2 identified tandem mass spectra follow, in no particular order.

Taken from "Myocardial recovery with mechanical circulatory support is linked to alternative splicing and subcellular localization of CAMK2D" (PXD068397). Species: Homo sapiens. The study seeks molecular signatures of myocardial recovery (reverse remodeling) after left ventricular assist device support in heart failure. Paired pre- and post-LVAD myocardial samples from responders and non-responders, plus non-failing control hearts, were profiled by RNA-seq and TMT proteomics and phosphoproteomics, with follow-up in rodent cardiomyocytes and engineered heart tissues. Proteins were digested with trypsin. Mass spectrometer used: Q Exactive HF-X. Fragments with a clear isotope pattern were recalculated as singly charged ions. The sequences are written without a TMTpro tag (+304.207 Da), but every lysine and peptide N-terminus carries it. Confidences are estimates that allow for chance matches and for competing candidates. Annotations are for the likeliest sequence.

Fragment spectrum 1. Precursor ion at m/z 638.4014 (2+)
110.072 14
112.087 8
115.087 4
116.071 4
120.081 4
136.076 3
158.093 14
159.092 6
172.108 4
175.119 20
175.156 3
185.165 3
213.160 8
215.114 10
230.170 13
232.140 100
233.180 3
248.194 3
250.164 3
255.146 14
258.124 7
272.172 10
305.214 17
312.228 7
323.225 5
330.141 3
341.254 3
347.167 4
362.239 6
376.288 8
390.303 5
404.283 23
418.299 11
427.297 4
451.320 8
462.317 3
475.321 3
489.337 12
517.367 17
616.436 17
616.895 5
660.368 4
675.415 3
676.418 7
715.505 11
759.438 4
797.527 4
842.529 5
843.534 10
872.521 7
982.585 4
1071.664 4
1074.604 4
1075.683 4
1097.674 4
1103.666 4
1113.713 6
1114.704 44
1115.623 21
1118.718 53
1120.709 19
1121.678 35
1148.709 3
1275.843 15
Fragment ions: 112.087 [Imm-R-17] | 158.093 [y1-17] | 175.119 [y1] | 215.114 [y2-17] | 232.140 [y2] | 305.214 [intact tag] | 312.228 [IVV internal] | 330.141 [y3-17] | 347.167 [y3] | 376.288 [a1] | 404.283 [b1] | 517.367 [b2] | 616.436 [b3] | 660.368 [y6] | 715.505 [b4] | 759.438 [y7] | 872.521 [y8]
Best candidate: VIVVITDGR
P(correct): 99%
Bond coverage: 7 of 8
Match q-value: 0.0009
Organism: Homo sapiens
Observed mass: 1274.788 Da

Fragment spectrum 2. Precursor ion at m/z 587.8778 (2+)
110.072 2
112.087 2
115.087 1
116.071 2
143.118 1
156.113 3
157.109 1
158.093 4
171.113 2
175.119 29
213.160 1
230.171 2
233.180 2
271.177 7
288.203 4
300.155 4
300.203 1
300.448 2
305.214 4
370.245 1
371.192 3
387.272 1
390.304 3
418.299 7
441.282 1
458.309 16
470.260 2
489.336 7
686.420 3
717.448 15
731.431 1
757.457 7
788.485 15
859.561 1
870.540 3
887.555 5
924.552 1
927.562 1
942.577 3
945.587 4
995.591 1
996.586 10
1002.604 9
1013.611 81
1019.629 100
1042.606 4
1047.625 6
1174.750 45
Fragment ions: 112.087 [Imm-R-17] | 157.109 [y1-18] | 158.093 [y1-17] | 175.119 [y1] | 271.177 [y2-17] | 288.203 [y2] | 300.155 [AVE internal] | 305.214 [intact tag] | 370.245 [y3-17] | 371.192 [AVEA internal] | 387.272 [y3] | 390.304 [a1] | 418.299 [b1] | 441.282 [y4-17] | 458.309 [y4] | 489.336 [b2] | 686.420 [y6] | 717.448 [b4] | 757.457 [y7] | 788.485 [b5] | 859.561 [a6] | 887.555 [b6] | 1174.750 [precursor]
Best candidate: LAVEAVLR
P(correct): 90%
Bond coverage: 6 of 7
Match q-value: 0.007
Organism: Homo sapiens
Observed mass: 1173.741 Da